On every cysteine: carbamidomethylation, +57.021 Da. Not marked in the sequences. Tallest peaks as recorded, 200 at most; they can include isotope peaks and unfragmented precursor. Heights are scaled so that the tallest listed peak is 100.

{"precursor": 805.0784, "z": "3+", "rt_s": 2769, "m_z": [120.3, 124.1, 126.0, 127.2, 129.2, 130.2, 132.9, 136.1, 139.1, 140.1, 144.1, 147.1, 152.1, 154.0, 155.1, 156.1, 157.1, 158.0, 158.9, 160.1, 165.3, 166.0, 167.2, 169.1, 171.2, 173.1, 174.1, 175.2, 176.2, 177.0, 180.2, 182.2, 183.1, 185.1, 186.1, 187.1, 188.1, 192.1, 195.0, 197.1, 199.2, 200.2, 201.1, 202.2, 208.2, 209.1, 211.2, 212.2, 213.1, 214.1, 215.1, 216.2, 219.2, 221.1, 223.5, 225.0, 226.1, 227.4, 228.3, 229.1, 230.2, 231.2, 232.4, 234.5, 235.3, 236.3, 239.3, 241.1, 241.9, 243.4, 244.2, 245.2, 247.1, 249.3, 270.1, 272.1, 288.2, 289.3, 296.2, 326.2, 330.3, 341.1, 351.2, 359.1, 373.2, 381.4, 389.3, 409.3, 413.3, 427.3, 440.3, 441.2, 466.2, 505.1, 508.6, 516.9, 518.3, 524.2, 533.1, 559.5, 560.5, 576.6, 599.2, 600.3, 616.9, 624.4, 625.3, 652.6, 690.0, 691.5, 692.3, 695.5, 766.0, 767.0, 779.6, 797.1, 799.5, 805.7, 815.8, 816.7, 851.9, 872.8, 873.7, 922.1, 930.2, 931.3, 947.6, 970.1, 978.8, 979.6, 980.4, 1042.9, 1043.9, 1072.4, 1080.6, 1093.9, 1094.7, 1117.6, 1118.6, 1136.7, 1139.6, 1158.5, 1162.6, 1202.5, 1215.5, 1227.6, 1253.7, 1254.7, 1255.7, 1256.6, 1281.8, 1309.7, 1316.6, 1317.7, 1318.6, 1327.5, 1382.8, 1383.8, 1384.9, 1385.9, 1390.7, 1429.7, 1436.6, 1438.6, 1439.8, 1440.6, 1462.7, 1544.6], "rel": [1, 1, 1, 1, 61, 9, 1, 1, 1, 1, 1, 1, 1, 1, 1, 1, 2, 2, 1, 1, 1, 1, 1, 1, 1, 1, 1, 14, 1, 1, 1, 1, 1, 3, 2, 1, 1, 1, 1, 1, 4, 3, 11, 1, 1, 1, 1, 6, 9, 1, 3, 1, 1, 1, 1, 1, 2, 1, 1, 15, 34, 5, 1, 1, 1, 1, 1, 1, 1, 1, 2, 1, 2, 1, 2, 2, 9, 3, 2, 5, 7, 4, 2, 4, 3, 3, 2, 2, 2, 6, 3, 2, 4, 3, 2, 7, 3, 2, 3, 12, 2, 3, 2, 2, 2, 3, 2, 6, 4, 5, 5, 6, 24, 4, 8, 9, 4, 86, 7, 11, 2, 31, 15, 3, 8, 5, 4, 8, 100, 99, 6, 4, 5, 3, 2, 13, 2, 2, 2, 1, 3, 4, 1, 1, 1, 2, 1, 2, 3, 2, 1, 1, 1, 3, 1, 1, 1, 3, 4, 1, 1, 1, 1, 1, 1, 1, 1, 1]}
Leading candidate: VETKPDLTPVTDADRGAEETLR 0.99
Molecular formula: C101H169N29O39
Mass error: +0.1 ppm
Explained intensity: 26%
Bonds covered: 12 of 21
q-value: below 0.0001
Protein's organism: Mycolicibacterium smegmatis
Precursor neutral mass: 2412.213 Da
Peak labels: 175.2 (y1), 201.1 (a2), 229.1 (b2), 288.2 (y2), 330.3 (b3), 389.3 (y3), 440.3 (b4-H2O), 518.3 (y4), 559.5 (y10²⁺), 616.9 (y11²⁺), 815.8 (y15²⁺), 872.8 (y16²⁺), 930.2 (y17²⁺), 978.8 (y18²⁺), 1117.6 (y10), 1118.6 (y10 13C)

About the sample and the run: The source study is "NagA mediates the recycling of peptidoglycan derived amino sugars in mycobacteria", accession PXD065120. In terms of species, the sample is from Mycolicibacterium smegmatis. Sample details: material: whole cells; medium: Middlebrook 7H9; time: mid-exponential phase (OD600 0.8); genotype: wild type. The peptides come from proteins digested with trypsin. Recorded on Orbitrap Fusion. The fragment scans are low resolution (about ±0.5 m/z).